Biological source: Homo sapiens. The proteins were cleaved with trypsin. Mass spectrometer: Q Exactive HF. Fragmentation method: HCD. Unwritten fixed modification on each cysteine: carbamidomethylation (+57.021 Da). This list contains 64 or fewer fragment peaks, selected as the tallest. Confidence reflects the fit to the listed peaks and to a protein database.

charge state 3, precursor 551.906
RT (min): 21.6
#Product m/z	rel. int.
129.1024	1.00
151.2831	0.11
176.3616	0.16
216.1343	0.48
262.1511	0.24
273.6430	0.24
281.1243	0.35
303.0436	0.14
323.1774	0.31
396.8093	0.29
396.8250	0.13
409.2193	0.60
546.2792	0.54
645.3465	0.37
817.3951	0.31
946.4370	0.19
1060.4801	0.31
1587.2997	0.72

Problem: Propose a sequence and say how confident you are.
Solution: SKS[Phospho]PNNEGDVHFSR
Conf.: high

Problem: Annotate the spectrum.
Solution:
m/z 216.13: b2
m/z 262.15: y2
m/z 273.64: y4++
m/z 323.18: y5++
m/z 409.22: y3
m/z 546.28: y4
m/z 645.35: y5
m/z 817.40: y7
m/z 946.44: y8
m/z 1060.48: y9

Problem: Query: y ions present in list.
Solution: y2, y3, y4, y5, y7, y8 and y9.